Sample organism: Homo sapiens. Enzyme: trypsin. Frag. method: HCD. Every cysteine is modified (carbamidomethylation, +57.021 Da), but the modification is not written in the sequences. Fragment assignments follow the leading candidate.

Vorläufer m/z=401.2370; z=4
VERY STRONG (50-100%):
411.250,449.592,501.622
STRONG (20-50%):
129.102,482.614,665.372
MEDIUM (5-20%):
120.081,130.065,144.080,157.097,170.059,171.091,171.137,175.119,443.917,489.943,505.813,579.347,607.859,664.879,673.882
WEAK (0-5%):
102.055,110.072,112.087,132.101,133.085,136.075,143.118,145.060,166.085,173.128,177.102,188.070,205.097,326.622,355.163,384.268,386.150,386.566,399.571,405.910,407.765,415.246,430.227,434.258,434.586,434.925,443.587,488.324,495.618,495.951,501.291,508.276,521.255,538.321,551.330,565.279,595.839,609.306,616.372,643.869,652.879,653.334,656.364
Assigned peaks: Imm-R-NH3 = 112.087, Imm-F = 120.081, a2 = 129.102, b2 = 157.097, y1 = 175.119, int. GF-CO = 177.102, int. GF = 205.097, y7++ = 407.765, y11+++ = 411.250, y12+++ = 449.592, y13+++ = 482.614, y14+++ = 501.622, y9-NH3++ = 505.813, y10-NH3++ = 579.347, y11-NH3++ = 607.859, y11++ = 616.372, y12-H2O++ = 664.879, y12-NH3++ = 665.372, y12++ = 673.882
Leading candidate: VGVN[+0.9840]GFGRIGRLVTR (almost certain, 98%)
PTMs: deamidation on N4; Monoisotopic mass: 1600.9162 Da; Precursor error: +1.7 ppm; Share of listed intensity explained: 74%; Bonds covered: 6 of 14; From protein: Glyceraldehyde-3-phosphate dehydrogenase (GAPDH, P04406); Protein's organism: Homo sapiens; Precursor neutral mass: 1600.919 Da; Order taken from the database: G5-R8, I9-T14